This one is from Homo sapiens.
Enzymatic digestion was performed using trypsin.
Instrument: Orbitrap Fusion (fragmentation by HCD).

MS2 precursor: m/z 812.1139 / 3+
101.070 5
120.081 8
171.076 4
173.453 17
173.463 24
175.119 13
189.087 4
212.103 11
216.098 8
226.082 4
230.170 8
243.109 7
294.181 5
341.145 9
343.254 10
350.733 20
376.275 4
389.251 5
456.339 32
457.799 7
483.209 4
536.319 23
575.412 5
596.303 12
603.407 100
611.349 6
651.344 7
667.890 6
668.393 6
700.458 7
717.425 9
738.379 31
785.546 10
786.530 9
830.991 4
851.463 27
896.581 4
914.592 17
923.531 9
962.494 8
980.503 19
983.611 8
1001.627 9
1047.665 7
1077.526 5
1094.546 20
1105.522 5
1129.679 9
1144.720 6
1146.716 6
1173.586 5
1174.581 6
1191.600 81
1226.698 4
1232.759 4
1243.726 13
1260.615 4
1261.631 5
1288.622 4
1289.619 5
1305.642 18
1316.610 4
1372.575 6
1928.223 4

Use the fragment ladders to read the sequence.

The precursor at m/z 812.1139, charge 3+, has a neutral mass of 2433.320 Da.

y ladder as read from the C-terminus, with water plus a proton (19.018) as the base:
y1 175.119: +156.101 = R
y3 389.251: +214.132 = a mass that would fit L/I + T
y4 536.319: +147.068 = F
y5 651.344: +115.025 = D
y6 738.379: +87.035 = S
y7 851.463: +113.084 = L/I
y8 980.503: +129.040 = E
y9 1094.546: +114.043 = N
y10 1191.600: +97.054 = P
y11 1305.642: +114.042 = N
Intact peptide (MH+) less the final y ion: 1128.69 = a stretch that the mass alone does not identify

Reading from the N-terminal end, the b series starts at a proton (1.007):
b1 343.254: +342.247 = L/I with the terminal +229.16
b2 456.339: +113.085 = L/I
b3 603.407: +147.068 = F
b4 700.458: +97.051 = P
b6 914.592: +214.134 = a mass that would fit L/I + T
b7 1001.627: +87.035 = S
b8 1129.679: +128.052 = Q
b9 1243.726: +114.047 = N

These singly charged ions give only part of the sequence: (tmt)-LLFP[gap 214.134]SQNPNELSDF[gap 214.132]R. L stands for leucine or isoleucine, which have the same mass.

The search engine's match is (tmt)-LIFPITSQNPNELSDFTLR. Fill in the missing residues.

IT weighs 214.132, for the gap of 214.134.
TL weighs 214.132, for the gap of 214.132.
The peptide's calculated mass is 2433.311 Da.

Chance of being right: 99%
Annotated peaks: 603.407 is b(3), 1191.600 is y(10), 456.339 is b(2), 738.379 is y(6), 851.463 is y(7), 536.319 is y(4), 1094.546 is y(9), 980.503 is y(8), 1305.642 is y(11), 914.592 is b(6), 1243.726 is b(9), 175.119 is y(1), 596.303 is y(10)²⁺, 212.103 is internal-NP, 343.254 is b(1), 341.145 is internal-PNE, 1129.679 is b(8), 1001.627 is b(7), 230.170 is whole tag, 216.098 is internal-SQ, 983.611 is b(7)-H2O, 120.081 is immonium F, 962.494 is y(8)-H2O, 651.344 is y(5), 700.458 is b(4), 243.109 is internal-QN, 1174.581 is y(10)-NH3, 1077.526 is y(9)-NH3, 101.070 is immonium Q, 575.412 is a(3), 389.251 is y(3), 1289.619 is y(11)-NH3 isotope, 1173.586 is y(10)-H2O, 896.581 is b(6)-H2O, 189.087 is internal-TS, 171.076 is internal-TS-H2O, 1288.622 is y(11)-NH3, 1226.698 is b(9)-NH3